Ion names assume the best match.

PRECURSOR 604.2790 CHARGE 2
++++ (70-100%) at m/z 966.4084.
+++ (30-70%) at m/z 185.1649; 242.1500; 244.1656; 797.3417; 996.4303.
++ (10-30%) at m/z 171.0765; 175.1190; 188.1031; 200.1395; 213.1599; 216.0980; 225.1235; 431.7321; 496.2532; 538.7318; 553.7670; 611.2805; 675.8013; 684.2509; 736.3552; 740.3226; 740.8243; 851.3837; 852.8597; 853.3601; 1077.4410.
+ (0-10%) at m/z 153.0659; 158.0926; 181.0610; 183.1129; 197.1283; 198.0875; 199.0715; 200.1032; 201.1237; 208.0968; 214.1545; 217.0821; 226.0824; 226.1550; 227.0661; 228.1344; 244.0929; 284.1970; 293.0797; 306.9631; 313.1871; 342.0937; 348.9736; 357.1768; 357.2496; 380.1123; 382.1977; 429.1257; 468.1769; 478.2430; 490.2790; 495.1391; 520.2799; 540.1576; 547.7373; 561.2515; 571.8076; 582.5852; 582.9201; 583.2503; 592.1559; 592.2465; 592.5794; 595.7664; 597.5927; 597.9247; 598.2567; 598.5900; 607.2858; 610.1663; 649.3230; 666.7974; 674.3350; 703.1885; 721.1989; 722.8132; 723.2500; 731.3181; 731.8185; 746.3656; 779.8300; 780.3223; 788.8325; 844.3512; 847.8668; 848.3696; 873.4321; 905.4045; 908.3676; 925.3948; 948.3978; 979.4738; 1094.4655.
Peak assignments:
244.1656  y2
357.2496  y3
520.2799  y4
649.3230  y5
736.3552  y6
851.3837  y7
966.4084  y8
1094.4655  y9
547.7373  y9 2+
242.1500  b2
357.1768  b3
226.1550  y2-H2O
948.3978  y8-H2O
1077.4410  y9-NH3
538.7318  y9-H2O 2+
225.1235  b2-NH3
214.1545  a2
595.7664  prec-NH3 2+
380.1123  int(SEM[Dioxidation])
495.1391  int(DSEM[Dioxidation])
Matches: {"LQDDSEM[Dioxidation]LPK": "90%"}
Mods: dioxidation on M7 | Formula: C49H82N12O21S | Backbone bonds with an ion: 8 of 9 | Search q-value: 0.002 | Protein: Nibrin (NBN, O60934) | Location: 643-652 | Protein's organism: Homo sapiens | Order not shown by the fragments: P9-K10

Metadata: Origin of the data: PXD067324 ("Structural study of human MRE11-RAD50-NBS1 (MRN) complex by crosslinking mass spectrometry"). Sample origin: Homo sapiens. Sample conditions: material: purified recombinant MRN complex with ATM and DNA; strain: Expi293F (expression host); treatment: BS3 crosslinking with 80 bp dsDNA, ATP and ATM; extract: in-gel trypsin digest. The protease used was trypsin. The mass spectrometer used for acquisition was Orbitrap Exploris 480. Note that fragments of known charge are reported as if singly charged.